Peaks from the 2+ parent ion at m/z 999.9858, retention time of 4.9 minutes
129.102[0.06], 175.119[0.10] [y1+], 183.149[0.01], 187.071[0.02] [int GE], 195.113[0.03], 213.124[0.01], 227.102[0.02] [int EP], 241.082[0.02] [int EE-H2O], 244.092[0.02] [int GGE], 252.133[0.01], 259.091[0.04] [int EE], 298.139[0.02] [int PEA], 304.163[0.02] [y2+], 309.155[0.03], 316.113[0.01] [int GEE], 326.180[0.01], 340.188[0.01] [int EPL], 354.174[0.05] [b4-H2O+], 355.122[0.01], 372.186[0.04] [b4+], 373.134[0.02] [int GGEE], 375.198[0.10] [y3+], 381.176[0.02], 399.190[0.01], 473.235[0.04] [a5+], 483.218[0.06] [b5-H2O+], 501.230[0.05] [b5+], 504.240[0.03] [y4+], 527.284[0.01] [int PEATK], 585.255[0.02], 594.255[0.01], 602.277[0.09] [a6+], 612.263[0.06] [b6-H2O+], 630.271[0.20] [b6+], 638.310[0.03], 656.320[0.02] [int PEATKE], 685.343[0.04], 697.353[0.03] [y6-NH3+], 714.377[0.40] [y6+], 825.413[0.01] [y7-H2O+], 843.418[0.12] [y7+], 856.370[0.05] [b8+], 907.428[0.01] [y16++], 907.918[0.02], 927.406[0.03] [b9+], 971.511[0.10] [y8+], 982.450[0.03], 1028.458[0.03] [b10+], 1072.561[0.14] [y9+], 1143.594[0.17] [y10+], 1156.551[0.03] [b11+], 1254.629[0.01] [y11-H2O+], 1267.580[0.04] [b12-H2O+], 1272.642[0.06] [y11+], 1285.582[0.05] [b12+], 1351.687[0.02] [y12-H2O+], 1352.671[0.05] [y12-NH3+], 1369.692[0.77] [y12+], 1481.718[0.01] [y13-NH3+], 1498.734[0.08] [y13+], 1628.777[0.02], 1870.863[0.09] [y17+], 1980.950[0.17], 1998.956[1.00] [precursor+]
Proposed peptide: KGGEEEPEATKEPLEAER
Conf.: confident, 99%
Elemental formula: C83H135N23O34
Calculated mass: 1997.9542 Da
Matched intensity: 89%
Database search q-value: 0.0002
Neutral mass: 1997.957 Da

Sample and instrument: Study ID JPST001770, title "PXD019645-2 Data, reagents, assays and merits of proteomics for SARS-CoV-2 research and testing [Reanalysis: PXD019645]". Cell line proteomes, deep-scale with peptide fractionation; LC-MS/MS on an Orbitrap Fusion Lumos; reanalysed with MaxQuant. The peptides come from proteins digested with trypsin. Mass spectrometer: Orbitrap Fusion Lumos.